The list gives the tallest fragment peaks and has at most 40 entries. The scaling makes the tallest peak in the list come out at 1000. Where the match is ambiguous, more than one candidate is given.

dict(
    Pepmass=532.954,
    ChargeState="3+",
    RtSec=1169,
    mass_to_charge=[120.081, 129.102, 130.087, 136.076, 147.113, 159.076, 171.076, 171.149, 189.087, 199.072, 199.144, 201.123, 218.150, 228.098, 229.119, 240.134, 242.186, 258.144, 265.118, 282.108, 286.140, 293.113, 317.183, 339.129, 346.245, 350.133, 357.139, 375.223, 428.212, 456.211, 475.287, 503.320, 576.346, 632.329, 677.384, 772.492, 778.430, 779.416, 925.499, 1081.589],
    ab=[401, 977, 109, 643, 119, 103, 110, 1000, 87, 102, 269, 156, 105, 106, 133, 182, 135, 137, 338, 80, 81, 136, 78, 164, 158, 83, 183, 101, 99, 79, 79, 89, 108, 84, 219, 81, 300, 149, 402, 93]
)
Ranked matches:
  VVESTGVFTTTEKAK, probability 99%
Formula: C70H117N17O25
Share of listed intensity explained: 64%
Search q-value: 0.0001
Precursor neutral mass: 1595.840 Da
Order taken from the database: E3-T5, G6-V7
Ions assigned: 147.11 = y1+ | 218.15 = y2+ | 346.25 = y3+ | 475.29 = y4+ | 677.38 = y6+ | 778.43 = y7+ | 925.50 = y8+ | 1081.59 = y10+ | 199.14 = b2+ | 129.10 = y1-H2O+ | 130.09 = y1-NH3+ | 201.12 = y2-NH3+ | 171.15 = a2+ | 159.08 = internal TG | 171.08 = internal ST-H2O | 189.09 = internal ST | 229.12 = internal VE | 240.13 = internal EK-H2O | 258.14 = internal EK | 120.08 = immonium F

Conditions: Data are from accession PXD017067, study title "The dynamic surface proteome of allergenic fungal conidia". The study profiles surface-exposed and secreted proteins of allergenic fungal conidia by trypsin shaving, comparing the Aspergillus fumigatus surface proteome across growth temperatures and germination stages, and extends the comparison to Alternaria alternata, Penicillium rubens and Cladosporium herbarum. The sample: organism: Alternaria alternata; material: resting conidia. Enzyme: trypsin. Acquisition instrument: Q Exactive.